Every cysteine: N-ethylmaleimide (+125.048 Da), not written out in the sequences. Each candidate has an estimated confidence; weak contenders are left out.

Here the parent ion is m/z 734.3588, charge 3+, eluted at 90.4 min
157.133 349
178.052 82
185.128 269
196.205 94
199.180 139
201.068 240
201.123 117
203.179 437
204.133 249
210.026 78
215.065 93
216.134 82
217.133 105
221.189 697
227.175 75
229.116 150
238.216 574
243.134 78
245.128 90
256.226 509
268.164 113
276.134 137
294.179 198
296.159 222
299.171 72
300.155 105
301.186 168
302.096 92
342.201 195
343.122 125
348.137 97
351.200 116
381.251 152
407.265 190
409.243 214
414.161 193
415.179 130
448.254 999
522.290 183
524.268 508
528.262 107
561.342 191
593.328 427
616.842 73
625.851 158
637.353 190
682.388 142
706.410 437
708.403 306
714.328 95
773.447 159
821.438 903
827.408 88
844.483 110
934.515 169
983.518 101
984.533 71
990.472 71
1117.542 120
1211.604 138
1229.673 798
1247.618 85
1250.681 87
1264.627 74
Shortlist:
  ALADDVELYCFQFLPFGK, secure
PTMs: only the fixed ones
Theoretical neutral mass: 2200.0551 Da
Precursor error: -0.2 ppm
Explained intensity: 25%
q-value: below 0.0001
Protein: Carnitine O-palmitoyltransferase 1, muscle isoform (Cpt1b, Q63704)
Position in protein: 539-556
Fragment assignments:
| m/z | ion |
|---|---|
| 204.133 | y2 |
| 351.200 | y3 |
| 448.254 | y4 |
| 561.342 | y5 |
| 708.403 | y6 |
| 983.518 | y8 |
| 1211.604 | y9 |
| 185.128 | b2 |
| 714.328 | b7 |
| 827.408 | b8 |
| 990.472 | b9 |
| 157.133 | a2 |
| 300.155 | int LAD |
| 302.096 | int ADD |
| 342.201 | int VEL |
| 415.179 | int LADD |

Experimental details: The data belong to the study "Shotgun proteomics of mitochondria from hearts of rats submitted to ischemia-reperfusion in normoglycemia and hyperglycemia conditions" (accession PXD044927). The sample was prepared from Rattus norvegicus. Sample conditions: material: cardiac mitochondria; treatment: ex vivo ischemia-reperfusion; medium: hyperglycemic Krebs-Henseleit buffer. Proteins were proteolysed with trypsin. Data acquired on Q Exactive HF.